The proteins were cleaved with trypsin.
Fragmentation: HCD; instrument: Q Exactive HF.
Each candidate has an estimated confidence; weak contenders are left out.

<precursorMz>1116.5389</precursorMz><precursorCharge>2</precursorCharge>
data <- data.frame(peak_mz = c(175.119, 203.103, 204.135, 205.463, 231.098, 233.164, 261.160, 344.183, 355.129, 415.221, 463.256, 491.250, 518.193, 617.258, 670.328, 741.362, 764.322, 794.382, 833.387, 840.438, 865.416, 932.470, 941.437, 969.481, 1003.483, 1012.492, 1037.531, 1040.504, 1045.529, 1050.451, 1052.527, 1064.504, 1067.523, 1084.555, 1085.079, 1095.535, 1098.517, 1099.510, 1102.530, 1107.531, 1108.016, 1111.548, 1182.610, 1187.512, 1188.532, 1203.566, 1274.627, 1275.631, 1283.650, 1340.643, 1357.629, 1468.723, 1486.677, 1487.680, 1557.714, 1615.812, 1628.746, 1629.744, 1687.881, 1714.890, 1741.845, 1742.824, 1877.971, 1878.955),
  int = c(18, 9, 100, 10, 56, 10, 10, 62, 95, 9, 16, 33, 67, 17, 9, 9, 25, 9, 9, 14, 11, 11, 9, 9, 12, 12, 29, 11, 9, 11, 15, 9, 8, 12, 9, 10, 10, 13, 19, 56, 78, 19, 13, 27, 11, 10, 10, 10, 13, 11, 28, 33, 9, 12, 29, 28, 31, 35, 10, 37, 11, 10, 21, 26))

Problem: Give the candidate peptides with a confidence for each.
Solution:
1. TELFIAAEGIHTGQFVYC(triox)GK	90%

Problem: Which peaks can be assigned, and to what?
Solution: 204.135 [y2+], 355.129 [y3+], 1108.016 [p-NH3++], 518.193 [y4+], 344.183 [b3+], 231.098 [b2+], 1107.531 [p-H2O++], 1714.890 [b16+], 1629.744 [y15+ isotope], 1468.723 [b14+], 491.250 [b4+], 1628.746 [y15+], 1557.714 [y14+], 1357.629 [y12+], 1615.812 [b15+], 1187.512 [y10+], 764.322 [y6+], 1877.971 [b17+], 617.258 [y5+], 463.256 [a4+], 1182.610 [b11+], 1283.650 [b12+], 1487.680 [y13+ isotope], 932.470 [b9+], 1741.845 [y16+], 1050.451 [y9+], 261.160 [int. LF], 233.164 [int. LF-CO], 203.103 [a2+], 1486.677 [y13+]

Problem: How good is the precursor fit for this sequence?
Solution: Since the calculated m/z is 1116.5357, the error works out to +2.9 ppm.

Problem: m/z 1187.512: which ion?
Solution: The ion y10+ gives the peak at m/z 1187.512; it corresponds to the last 10 residues (HTGQFVYCGK), charge 1+.

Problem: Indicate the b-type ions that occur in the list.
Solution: b2, b3, b4, b9, b11, b12, b14, b15, b16 and b17.